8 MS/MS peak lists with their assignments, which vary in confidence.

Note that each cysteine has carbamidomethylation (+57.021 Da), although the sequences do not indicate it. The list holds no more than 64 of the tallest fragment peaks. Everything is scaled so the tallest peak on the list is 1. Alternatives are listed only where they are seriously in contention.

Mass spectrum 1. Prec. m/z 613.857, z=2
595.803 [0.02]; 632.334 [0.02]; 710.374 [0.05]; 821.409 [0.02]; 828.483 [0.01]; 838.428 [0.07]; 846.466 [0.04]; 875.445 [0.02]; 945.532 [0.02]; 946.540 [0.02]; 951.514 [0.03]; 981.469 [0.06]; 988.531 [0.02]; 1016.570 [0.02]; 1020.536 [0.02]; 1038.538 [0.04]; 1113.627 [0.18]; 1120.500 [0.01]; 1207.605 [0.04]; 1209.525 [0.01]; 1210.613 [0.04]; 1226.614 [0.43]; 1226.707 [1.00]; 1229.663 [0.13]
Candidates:
- IPAVK(+86.04)EQVTR (40%)
Fragment annotation: 1226.707 (parent+), 1113.627 (y9+), 846.466 (y6+), 1016.570 (y8+), 946.540 (y7+ 13C), 945.532 (y7+), 632.334 (y5+)

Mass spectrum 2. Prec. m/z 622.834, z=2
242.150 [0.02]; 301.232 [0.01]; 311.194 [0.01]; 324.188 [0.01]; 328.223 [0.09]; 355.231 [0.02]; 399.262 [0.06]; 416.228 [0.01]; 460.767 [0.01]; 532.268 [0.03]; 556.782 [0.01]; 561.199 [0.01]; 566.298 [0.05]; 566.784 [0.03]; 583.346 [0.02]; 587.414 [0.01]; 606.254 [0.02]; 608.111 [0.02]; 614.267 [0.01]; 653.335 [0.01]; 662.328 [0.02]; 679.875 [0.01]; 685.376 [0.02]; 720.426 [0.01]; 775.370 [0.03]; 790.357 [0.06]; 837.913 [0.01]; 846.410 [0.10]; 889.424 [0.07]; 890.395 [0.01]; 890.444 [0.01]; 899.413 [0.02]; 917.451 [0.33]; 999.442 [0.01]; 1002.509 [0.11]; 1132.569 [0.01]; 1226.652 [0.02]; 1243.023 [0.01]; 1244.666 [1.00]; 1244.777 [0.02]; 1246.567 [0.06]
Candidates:
- LK(+86.04)AADMLSGPR (90%)
Share of listed intensity explained: 69%
Order not fixed by the main ion series: D5-L7, S8-R11
Fragment annotation: 1244.666 (parent+), 917.451 (y9+), 846.410 (y8+), 328.223 (b2+), 399.262 (b3+), 566.298 (y10++), 775.370 (y7+), 416.228 (y4+), 311.194 (b2-NH3+)

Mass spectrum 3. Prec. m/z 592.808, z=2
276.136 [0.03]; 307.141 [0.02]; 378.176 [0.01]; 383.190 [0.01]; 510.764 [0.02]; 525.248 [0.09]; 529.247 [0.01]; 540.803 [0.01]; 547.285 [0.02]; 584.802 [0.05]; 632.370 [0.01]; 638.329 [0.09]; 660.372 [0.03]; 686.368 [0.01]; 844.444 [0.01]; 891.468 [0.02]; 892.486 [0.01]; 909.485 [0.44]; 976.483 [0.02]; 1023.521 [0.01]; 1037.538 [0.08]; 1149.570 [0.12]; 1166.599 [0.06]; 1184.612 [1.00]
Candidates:
- FQGK(+86.04)LFACK (90%)
Share of listed intensity explained: 84%
Order not fixed by the main ion series: G3-K4, C8-K9
Fragment annotation: 1184.612 (parent+), 909.485 (y7+), 525.248 (y4+), 638.329 (y5+), 1037.538 (y8+), 660.372 (b5+), 276.136 (b2+), 510.764 (y8-NH3++), 547.285 (b4+), 307.141 (y2+), 632.370 (a5+), 378.176 (y3+)

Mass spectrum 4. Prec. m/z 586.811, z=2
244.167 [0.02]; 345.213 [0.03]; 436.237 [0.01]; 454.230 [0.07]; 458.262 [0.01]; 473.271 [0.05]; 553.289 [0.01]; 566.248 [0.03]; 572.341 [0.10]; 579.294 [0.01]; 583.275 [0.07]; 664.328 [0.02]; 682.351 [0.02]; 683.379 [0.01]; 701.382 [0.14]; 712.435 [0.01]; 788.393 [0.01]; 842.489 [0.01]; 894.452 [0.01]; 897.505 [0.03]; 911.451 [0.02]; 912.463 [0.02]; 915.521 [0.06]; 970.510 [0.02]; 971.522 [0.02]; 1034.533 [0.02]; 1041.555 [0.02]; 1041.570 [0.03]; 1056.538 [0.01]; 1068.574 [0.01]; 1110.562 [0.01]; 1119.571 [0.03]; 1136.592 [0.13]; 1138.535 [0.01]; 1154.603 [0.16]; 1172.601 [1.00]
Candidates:
- EQK(+86.04)EVQTPK (90%)
Share of listed intensity explained: 28%
Order not fixed by the main ion series: E1-Q2, P8-K9
Fragment annotation: 701.382 (y6+), 572.341 (y5+), 583.275 (b4-H2O+), 454.230 (b3-H2O+), 915.521 (y7+), 473.271 (y4+), 345.213 (y3+), 897.505 (y7-H2O+), 244.167 (y2+), 682.351 (b5-H2O+), 911.451 (b7-H2O+), 683.379 (y6-H2O+), 458.262 (y7++)

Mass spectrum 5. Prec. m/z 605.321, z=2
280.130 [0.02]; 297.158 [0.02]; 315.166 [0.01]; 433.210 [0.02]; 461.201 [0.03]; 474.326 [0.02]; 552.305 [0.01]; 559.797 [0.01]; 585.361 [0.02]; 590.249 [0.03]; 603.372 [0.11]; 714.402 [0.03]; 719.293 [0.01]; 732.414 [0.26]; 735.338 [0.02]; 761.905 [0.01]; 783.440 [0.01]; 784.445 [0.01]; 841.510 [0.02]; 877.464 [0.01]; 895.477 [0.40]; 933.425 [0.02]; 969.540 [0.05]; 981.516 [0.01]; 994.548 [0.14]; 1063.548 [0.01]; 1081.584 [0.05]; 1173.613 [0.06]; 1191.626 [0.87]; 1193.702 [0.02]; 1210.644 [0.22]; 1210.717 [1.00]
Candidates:
- QSVYEEK(+86.04)LK (90%)
Share of listed intensity explained: 34%
Order not fixed by the main ion series: K7-L8
Fragment annotation: 895.477 (y6+), 732.414 (y5+), 994.548 (y7+), 603.372 (y4+), 1081.584 (y8+), 714.402 (y5-H2O+), 461.201 (b4-NH3+), 590.249 (b5-NH3+), 933.425 (b7-NH3+), 585.361 (y4-H2O+), 474.326 (y3+), 297.158 (b3-H2O+), 315.166 (b3+), 1063.548 (b8+), 877.464 (y6-H2O+), 719.293 (b6-NH3+)

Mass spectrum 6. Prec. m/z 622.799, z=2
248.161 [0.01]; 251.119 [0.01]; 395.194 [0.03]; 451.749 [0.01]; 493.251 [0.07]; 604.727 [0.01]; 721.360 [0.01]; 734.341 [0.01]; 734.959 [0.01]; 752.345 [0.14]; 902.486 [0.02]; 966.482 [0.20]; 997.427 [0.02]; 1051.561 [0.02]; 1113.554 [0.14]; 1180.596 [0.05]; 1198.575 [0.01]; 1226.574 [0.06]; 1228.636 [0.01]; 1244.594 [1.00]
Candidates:
- MFK(+86.04)EEVM(+15.99)TK (90%)
Share of listed intensity explained: 89%
Order not fixed by the main ion series: E4-V6, T8-K9
Fragment annotation: 1244.594 (parent+), 966.482 (y7+), 752.345 (y6+), 1113.554 (y8+), 493.251 (b3+), 395.194 (y3+), 997.427 (b7+), 902.486 (y7-CH4SO+), 251.119 (a2+), 734.341 (y6-H2O+), 248.161 (y2+)

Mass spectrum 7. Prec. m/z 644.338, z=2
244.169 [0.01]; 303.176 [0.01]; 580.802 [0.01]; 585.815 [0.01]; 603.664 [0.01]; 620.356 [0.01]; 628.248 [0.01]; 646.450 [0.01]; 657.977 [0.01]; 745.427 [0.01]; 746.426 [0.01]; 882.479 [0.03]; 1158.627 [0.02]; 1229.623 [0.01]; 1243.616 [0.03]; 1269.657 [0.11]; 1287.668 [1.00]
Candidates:
- ELYHVK(+86.04)EQR (40%)
Fragment annotation: 1287.668 (parent+), 882.479 (y6+), 1158.627 (y8+), 303.176 (y2+), 745.427 (y5+)

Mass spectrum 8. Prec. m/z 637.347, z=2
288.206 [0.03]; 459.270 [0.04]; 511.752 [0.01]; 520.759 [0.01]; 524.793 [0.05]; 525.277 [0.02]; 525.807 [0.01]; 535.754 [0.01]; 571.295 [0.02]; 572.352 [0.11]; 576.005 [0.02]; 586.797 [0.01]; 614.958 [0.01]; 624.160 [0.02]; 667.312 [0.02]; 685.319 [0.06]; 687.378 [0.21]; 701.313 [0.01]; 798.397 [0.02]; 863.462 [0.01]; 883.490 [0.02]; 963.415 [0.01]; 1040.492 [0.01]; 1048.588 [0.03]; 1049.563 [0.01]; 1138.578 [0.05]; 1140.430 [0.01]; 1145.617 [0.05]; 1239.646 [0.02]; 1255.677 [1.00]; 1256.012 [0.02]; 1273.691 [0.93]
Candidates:
- QPFK(+86.04)DLGNLR (85%)
Share of listed intensity explained: 53%
Order not fixed by the main ion series: F3-K4, G7-N8, L9-R10
Fragment annotation: 1273.691 (parent+), 687.378 (y6+), 572.352 (y5+), 685.319 (b5-NH3+), 524.793 (y8++), 1145.617 (y9+), 459.270 (y4+), 288.206 (y2+), 1048.588 (y8+), 798.397 (b6-NH3+), 883.490 (y7-H2O+)

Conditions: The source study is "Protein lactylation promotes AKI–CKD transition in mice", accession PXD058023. Organism(s): Mus musculus. enzyme=trypsin. The spectra were recorded on timsTOF Pro. Note that fragments of known charge are reported as if singly charged.